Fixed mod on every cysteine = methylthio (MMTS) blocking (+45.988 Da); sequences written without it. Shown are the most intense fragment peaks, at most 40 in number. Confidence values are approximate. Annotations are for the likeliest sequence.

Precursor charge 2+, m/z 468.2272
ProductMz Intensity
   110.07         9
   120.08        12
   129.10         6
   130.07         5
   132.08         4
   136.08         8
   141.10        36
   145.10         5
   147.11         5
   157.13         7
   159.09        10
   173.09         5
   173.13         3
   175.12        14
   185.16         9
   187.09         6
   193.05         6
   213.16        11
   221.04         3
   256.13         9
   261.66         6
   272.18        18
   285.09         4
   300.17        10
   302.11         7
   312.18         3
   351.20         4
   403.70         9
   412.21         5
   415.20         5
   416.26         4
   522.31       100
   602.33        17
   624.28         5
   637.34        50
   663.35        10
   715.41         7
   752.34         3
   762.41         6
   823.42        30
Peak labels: 175.12 is y1 | 193.05 is a2 | 221.04 is b2 | 416.26 is y4 | 602.33 is y6 | 715.41 is y7
Top hit: ACIGEGLAR
Est. probability: 0.90
Also possible: nothing close
Modified residues: only the fixed ones
Molecular formula: C37H66N12O12S2
Monoisotopic mass: 934.4365 Da
Bond coverage: 4 of 8
Source protein: Cytochrome P450 2C70 (Cyp2c70, P19225)
Taxon: Rattus norvegicus
Measured neutral mass: 934.440 Da
Apparently also in the isolation window: IWDPIHR, 2+, precursor 468.76. Ions: 300.17 is b2 | 415.20 is b3 | 522.31 is y4 | 637.34 is y5 | 823.42 is y6

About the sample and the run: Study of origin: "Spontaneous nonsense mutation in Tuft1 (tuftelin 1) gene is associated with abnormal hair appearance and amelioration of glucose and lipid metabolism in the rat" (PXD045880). Species of origin: Rattus norvegicus. Experimental condition: strain: BXH6 recombinant inbred; material: liver; genotype: Tuft1 nonsense mutant. Digest: trypsin. Mass spectrometer: Orbitrap Exploris 480. Fragmentation method: HCD.